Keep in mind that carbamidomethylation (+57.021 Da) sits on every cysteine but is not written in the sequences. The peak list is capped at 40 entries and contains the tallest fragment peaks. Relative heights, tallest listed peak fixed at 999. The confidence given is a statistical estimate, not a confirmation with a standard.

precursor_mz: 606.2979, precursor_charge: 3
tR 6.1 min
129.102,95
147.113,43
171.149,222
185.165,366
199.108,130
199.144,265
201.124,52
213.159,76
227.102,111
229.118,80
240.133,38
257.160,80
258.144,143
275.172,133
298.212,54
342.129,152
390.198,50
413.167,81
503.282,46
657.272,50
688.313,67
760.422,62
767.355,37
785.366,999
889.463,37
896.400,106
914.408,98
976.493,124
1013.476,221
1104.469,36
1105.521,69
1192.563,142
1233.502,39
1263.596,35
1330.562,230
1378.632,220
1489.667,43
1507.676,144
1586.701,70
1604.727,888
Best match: VIPEDASESEEKLDQK
Probability correct: 99%
Explained intensity: 56%
Neutral mass: 1815.872 Da
Annotation: 147.113 y(1) | 275.172 y(2) | 390.198 y(3) | 503.282 y(4) | 760.422 y(6) | 889.463 y(7) | 976.493 y(8) | 1192.563 y(10) | 1263.596 y(11) | 1378.632 y(12) | 1507.676 y(13) | 1604.727 y(14) | 213.159 b(2) | 129.102 y(1)-18 | 257.160 y(2)-18 | 258.144 y(2)-17 | 1489.667 y(13)-18 | 185.165 a(2) | 199.108 internal-PE-28 | 201.124 internal-LD-28 | 227.102 internal-PE | 229.118 internal-LD | 342.129 internal-PED | 413.167 internal-PEDA

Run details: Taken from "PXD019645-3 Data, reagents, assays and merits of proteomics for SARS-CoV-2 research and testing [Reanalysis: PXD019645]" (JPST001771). Recorded for this sample: material: cells. Enzyme: trypsin. Analysis was carried out on Orbitrap Fusion Lumos.